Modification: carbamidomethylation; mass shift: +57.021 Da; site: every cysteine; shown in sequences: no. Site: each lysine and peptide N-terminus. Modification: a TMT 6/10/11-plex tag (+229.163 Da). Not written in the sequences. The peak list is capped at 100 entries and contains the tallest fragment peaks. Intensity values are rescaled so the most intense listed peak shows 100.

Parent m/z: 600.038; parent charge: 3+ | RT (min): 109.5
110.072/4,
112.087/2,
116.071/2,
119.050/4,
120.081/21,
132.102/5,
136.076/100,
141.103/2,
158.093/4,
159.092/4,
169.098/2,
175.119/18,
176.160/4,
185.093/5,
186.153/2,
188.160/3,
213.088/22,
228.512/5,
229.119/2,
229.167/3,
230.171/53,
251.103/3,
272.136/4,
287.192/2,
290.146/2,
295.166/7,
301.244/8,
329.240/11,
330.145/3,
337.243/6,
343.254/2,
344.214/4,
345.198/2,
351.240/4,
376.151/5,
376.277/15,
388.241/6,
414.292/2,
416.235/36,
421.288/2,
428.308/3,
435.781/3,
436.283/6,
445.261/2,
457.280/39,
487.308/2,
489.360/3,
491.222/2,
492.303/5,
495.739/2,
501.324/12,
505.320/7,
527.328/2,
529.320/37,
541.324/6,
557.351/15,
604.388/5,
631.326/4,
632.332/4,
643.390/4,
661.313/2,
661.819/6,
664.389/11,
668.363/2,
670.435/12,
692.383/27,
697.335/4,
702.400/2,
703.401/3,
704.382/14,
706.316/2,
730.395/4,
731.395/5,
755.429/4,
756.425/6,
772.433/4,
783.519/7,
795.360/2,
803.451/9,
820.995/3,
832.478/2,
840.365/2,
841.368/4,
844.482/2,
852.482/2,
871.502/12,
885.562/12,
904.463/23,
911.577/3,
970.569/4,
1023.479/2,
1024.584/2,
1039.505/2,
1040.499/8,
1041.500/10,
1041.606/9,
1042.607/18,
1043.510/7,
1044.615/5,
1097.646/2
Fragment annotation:
y1 376.277
y2 505.320
y3 604.388
y6 885.562
y8 1097.646
b1 344.214
b2 2+ 351.240
b4 2+ 457.280
b6 2+ 541.324
y2-H2O 487.308
tag ion 230.171
Match: NKPDPAIVEK
Probability: 90%
Chemical formula: C73[13C]12H143N16[15N]3O22; Share of listed intensity explained: 18%; Source protein: Ribonucleoside-diphosphate reductase small chain 1 (RNR2, P09938); Location: 289-298; Protein's organism: Saccharomyces cerevisiae; Neutral mass: 1797.092 Da; Residues the ladder does not order: P3-D4, P5-A6

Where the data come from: Organism: Saccharomyces cerevisiae. Sample conditions: strain: BY4743 (diploid); material: isolated nuclei. Protease used: trypsin. Data were collected on Q Exactive.